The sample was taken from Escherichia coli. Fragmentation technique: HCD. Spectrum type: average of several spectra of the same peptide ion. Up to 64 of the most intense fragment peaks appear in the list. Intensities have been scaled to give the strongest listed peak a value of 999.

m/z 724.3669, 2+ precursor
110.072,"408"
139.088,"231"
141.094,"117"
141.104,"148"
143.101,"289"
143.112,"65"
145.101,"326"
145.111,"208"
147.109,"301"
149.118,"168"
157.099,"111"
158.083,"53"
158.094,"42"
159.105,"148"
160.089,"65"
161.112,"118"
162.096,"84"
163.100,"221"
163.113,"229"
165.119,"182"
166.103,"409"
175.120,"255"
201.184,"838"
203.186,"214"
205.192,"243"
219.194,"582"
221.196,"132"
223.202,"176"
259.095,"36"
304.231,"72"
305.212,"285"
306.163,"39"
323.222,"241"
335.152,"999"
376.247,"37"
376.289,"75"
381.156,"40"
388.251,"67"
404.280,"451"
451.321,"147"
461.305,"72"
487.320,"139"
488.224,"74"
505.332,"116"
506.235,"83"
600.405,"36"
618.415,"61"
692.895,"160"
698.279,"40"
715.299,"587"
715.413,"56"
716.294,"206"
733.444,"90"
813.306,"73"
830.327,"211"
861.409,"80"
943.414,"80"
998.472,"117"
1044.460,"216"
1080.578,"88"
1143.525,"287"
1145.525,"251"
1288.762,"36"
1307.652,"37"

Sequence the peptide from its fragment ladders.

The neutral mass of the precursor (m/z 724.3669, 2+) is 1446.719 Da.

Here is the y series, read from the C-terminus and starting from water plus a proton (19.018):
y1 175.120: +156.102 = R
y ion 335.152: +160.032 = maybe C + G; order not shown
y ion 715.299: +380.147 = a gap, left open
y ion 830.327: +115.028 = maybe D
y ion 943.414: +113.087 = L/I
y ion 1044.460: +101.046 = T
What is left from the last y ion to MH+: 403.27 = V with the terminal +304.21

Take a proton (1.007) as the start and read the b series from the N-terminus:
b1 404.280: +403.273 = V with the terminal +304.21
b2 505.332: +101.052 = T
b3 618.415: +113.083 = L/I
b4 733.444: +115.029 = maybe D

Result: [iTRAQ8plex]-VTL[115.029 Da][380.147 Da][160.032 Da]R, incomplete where a mass is shown. L is written for L/I.

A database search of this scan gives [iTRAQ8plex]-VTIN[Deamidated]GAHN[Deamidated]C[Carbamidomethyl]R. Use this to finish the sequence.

N[Deamidated] accounts for the 115.029 gap (calc. 115.027).
GAHN[Deamidated] accounts for the 380.147 gap (calc. 380.144).
C[Carbamidomethyl] accounts for the 160.032 gap (calc. 160.031).
The peptide's calculated mass is 1446.719 Da.

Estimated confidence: near certain
Identified fragments:
ion	m/z
y1	175.120
y2	335.152
y6	715.299
y7	830.327
y8	943.414
y9	1044.460
b1	404.280
b2	505.332
b3	618.415
b4	733.444
y1-17	158.094
y6-17	698.279
y7-17	813.306
b2-18	487.320
b3-18	600.405
a1	376.289
int. N[Deamidated]GAH	381.156
Imm-H	110.072
tag ion	305.212
y6 M+1	716.294